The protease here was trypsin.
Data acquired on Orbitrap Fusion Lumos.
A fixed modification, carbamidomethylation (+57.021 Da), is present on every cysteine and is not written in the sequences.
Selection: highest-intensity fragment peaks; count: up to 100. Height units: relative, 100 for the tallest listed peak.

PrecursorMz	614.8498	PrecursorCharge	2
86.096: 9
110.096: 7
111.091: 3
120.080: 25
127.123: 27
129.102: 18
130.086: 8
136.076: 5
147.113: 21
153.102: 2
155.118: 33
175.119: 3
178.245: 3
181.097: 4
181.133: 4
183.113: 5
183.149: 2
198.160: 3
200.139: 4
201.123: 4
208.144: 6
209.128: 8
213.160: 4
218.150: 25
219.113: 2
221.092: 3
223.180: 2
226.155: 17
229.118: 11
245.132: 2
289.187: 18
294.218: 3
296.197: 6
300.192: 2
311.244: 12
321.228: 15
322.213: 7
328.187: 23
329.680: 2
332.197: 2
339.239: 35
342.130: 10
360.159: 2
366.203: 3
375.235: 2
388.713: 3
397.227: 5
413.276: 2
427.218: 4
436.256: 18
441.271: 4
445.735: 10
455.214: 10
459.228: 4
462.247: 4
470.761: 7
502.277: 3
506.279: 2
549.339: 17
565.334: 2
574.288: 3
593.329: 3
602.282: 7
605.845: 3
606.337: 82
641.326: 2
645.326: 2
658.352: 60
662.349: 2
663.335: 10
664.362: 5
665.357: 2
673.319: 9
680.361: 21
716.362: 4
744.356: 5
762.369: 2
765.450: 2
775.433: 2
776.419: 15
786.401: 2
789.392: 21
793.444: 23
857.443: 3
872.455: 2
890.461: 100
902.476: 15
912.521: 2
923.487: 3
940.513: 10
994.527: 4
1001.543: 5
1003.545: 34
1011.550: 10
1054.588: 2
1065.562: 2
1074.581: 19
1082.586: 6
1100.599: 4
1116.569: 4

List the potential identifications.
(+26)-KALPEDIFAAK (prob. 85%)

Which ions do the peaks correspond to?
immonium L/I	86.096
immonium F	120.080
a1	127.123
y1-H2O	129.102
y1-NH3	130.086
y1	147.113
b1	155.118
a2	198.160
y2-H2O	200.139
y2-NH3	201.123
b2-H2O	208.144
b2-NH3	209.128
y2	218.150
int FA	219.113
b2	226.155
int DI	229.118
y3	289.187
a3	311.244
b3-H2O	321.228
b3-NH3	322.213
int IFA	332.197
b3	339.239
int PED	342.130
b7-NH3 2+	388.713
b7 2+	397.227
y4	436.256
y8 2+	445.735
int LPED	455.214
b8-NH3 2+	462.247
b8 2+	470.761
y9 2+	502.277
b9 2+	506.279
y5	549.339
b5	565.334
int PEDIF	602.282
parent-H2O 2+	605.845
parent-NH3 2+	606.337
b6-H2O	662.349
b6-NH3	663.335
y6	664.362
int PEDIFA	673.319
b6	680.361
a7	765.450
b7-H2O	775.433
b7-NH3	776.419
b7	793.444
y8-H2O	872.455
y8	890.461
a8	912.521
b8-NH3	923.487
b8	940.513
b9-NH3	994.527
y9	1003.545
b9	1011.550
a10	1054.588
b10-NH3	1065.562
y10	1074.581
b10	1082.586